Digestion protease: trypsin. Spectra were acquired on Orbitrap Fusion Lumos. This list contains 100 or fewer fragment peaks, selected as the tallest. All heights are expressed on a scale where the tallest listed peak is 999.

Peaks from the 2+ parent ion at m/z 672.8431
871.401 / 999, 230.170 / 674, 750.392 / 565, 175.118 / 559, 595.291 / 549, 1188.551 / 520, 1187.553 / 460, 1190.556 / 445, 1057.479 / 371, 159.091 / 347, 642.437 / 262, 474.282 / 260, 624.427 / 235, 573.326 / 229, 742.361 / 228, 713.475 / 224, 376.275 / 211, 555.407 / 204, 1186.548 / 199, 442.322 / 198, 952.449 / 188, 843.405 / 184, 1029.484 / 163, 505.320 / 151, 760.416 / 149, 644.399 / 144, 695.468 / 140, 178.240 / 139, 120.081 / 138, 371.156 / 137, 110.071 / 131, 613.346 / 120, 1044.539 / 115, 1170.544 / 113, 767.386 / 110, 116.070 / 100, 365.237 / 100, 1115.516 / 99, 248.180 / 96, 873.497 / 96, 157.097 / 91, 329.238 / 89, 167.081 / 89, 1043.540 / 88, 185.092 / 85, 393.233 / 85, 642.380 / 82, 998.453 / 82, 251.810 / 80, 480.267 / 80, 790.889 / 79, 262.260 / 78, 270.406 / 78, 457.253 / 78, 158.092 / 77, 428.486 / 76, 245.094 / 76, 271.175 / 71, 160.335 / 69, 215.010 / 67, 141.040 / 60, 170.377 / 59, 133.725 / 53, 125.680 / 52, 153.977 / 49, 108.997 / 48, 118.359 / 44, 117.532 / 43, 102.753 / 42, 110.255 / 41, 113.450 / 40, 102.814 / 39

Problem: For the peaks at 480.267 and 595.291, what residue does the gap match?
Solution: The interval measures 115.024 and matches aspartate (D), residue mass 115.027.

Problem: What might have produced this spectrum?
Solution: (tmt)-YSDFEWLR
Confidence: almost certain, 99%
Close rivals: none in contention

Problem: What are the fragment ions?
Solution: F immonium 120.081, y1-NH3 158.092, W immonium 159.091, y1 175.118, cleaved tag 230.170, y2-NH3 271.175, a1 365.237, b1 393.233, y3-NH3 457.253, y3 474.282, b2 480.267, b3 595.291, b4 742.361, y5 750.392, a5 843.405, b5 871.401, y7 952.449, a6 1029.484, b6 1057.479

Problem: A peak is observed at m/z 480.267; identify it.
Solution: m/z 480.267 is due to b2, that is, the first 2 residues (YS), charge 1+.

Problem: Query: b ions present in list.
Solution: b1, b2, b3, b4, b5 and b6.

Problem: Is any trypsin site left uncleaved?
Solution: Zero.